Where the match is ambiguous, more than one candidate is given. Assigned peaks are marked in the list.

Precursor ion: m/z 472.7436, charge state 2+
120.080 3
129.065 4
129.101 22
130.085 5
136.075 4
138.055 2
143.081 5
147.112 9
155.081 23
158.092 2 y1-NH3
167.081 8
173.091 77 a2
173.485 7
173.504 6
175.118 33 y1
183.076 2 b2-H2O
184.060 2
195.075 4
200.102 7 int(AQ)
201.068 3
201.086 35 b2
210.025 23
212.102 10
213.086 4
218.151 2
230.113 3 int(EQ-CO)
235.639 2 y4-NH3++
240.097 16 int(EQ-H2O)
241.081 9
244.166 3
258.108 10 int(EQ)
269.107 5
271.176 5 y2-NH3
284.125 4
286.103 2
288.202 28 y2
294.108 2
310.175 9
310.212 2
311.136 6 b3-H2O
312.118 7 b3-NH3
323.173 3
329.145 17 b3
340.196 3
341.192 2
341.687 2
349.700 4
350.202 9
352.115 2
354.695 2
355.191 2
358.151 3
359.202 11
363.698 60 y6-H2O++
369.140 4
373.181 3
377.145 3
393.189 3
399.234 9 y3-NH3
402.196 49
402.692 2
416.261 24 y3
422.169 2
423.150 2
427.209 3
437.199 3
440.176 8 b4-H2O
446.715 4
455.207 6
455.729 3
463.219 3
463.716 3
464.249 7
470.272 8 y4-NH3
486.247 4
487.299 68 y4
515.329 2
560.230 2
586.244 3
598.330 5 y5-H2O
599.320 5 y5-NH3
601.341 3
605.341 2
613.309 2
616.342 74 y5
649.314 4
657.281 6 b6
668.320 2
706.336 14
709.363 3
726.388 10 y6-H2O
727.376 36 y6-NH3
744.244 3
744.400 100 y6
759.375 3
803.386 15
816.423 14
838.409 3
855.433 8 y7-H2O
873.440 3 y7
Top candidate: AEQEAQLR (firm)
Modifications: none
Elemental formula: C38H65N13O15
Species: Mus musculus
Observed mass: 943.473 Da
Order not shown by the fragments: none

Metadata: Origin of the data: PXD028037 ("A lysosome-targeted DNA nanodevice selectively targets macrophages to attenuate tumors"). The sample was sourced from Mus musculus. The study asks why tumor-associated macrophages cross-present antigens poorly, linking this to hyperactive lysosomal cysteine protease activity, and tests a lysosome-targeted DNA nanodevice (E64-DNA) that inhibits these proteases in mouse tumor models. Proteomics compared whole-cell lysates of M1 and M2 bone marrow-derived macrophages and sorted M1-like and M2-like tumor-associated macrophages. The peptides result from digestion with trypsin. Acquisition: HCD on Orbitrap Fusion Lumos.